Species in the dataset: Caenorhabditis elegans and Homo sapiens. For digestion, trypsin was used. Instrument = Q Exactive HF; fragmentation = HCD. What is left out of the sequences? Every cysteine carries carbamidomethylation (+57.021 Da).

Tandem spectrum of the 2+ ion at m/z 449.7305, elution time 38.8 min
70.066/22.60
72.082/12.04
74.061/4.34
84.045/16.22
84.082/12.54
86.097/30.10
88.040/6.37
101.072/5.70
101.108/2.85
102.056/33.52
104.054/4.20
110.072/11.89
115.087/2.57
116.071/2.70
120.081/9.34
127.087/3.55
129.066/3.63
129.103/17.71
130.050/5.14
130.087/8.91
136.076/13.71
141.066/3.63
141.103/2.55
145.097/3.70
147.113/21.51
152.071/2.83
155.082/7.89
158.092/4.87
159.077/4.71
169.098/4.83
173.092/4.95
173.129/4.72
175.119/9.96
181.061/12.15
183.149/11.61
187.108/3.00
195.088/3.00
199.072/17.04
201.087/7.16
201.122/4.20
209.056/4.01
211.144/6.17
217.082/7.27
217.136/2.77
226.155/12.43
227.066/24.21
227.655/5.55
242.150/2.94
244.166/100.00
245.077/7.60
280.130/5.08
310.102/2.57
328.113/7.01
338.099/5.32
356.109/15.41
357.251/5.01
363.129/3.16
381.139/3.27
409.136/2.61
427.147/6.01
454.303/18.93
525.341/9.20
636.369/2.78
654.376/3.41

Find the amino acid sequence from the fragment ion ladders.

A neutral mass of 897.446 Da follows from the precursor at m/z 449.7305 with charge 2+.

The y-ion series, read from the C-terminus, with a start of 19.018 (water plus a proton):
y1 147.113: +128.095 = K
y2 244.166: +97.053 = P
y3 357.251: +113.085 = L/I
y4 454.303: +97.052 = P
y5 525.341: +71.038 = A
From: last y ion; to: whole peptide (MH+); difference: 373.11 = unidentified residues

What the steps support is <373.11>APLPK; they leave the rest open. Any L could be I.

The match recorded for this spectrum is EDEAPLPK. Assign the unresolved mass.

373.11 Da is EDE, whose residues add up to 373.112.
Total: 897.444 Da calculated, 897.446 Da from the precursor.

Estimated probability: 99%
Labelled peaks: 70.07 -> imm(P), 84.05 -> imm(E-H2O), 84.08 -> imm(K-NH3), 86.10 -> imm(L/I), 88.04 -> imm(D), 101.11 -> imm(K), 102.06 -> a1, 129.10 -> y1-H2O, 130.09 -> y1-NH3, 141.10 -> internal AP-CO, 147.11 -> y1, 169.10 -> internal AP, 173.09 -> internal EA-CO, 183.15 -> internal PL-CO, 201.09 -> internal EA, 211.14 -> internal PL, 217.08 -> a2, 226.16 -> y2-H2O, 227.07 -> b2-H2O, 227.66 -> y4++, 244.17 -> y2, 245.08 -> b2, 356.11 -> b3-H2O, 357.25 -> y3, 427.15 -> b4-H2O, 454.30 -> y4, 525.34 -> y5, 636.37 -> y6-H2O